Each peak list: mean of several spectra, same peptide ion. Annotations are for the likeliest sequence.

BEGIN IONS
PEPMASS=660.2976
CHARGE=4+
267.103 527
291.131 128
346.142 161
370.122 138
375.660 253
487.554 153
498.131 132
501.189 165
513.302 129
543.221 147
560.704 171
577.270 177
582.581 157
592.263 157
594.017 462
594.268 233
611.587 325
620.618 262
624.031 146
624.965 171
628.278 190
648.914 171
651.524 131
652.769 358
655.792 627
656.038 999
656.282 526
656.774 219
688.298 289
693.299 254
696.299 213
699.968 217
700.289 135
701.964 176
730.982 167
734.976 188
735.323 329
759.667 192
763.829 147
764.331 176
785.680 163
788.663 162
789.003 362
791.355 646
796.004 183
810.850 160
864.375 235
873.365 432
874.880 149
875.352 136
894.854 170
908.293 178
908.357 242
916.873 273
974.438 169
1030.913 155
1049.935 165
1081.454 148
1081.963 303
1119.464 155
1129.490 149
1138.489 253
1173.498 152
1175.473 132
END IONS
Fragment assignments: 735.323 = y(6), 864.375 = y(7) +E, 873.365 = y(15)(2+), 582.581 = y(15)(3+), 916.873 = y(16)(2+) +S, 611.587 = y(16)(3+), 1030.913 = y(18)(2+) +DL, 1081.454 = y(19)(2+) +T, 791.355 = y(21)(3+) +PL, 267.103 = b(2) +EH, 693.299 = b(6), 592.263 = b(16)(3+), 701.964 = b(19)(3+) +EEA, 788.663 = b(21)(3+) +ME, 763.829 = y(13)-H2O(2+), 764.331 = y(13)-NH3(2+), 908.357 = y(16)-NH3(2+), 1129.490 = y(20)-NH3(2+), 346.142 = b(3)-H2O, 810.850 = b(15)-NH3(2+), 1173.498 = b(21)-H2O(2+), 655.792 = prec-H2O(4+), 656.038 = prec-NH3(4+), 656.282 = prec-NH3(4+)+i, 789.003 = b(21)(3+)+i, 1081.963 = y(19)(2+)+i
Rank 1: EHPLTDLSSNEDKGNHEEAMEQK (confidence 0.90)
Formula: C107H168N32O44S | Matched intensity: 53%

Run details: In terms of species, the sample is from Zea mays. These are CID spectra.